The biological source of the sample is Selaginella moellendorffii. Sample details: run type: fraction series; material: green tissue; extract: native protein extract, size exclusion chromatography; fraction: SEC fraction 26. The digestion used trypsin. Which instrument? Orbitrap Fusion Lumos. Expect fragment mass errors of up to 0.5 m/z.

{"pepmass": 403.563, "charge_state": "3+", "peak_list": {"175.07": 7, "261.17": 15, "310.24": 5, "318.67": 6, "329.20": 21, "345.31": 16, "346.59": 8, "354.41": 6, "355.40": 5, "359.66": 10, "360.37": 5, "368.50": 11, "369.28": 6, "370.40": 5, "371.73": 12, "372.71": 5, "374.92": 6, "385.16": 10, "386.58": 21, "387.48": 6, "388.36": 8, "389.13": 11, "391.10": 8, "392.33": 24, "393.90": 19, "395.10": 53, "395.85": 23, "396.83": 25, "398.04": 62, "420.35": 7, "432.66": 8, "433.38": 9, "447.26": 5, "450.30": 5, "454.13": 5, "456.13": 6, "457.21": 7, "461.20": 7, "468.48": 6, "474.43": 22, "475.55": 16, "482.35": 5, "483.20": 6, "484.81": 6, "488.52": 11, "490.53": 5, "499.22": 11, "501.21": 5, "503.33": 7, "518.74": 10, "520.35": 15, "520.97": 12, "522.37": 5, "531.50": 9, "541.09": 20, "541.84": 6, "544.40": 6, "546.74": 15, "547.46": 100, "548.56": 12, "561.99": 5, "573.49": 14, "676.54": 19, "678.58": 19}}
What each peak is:
- 345.31: y3
- 368.50: b6++
- 398.04: parent-H2O+++
- 420.35: y7++
- 474.43: y4
- 541.09: y9++
- 573.49: y5
Leading candidate: KLQHEVEGLR - secure, 99%
Mods: none
Theoretical neutral mass: 1207.6673 Da
Explained intensity: 18%
Cleavages seen: 5 of 9
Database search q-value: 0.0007
Order not fixed by the main ion series: L2-Q3, H4-E5, G8-R10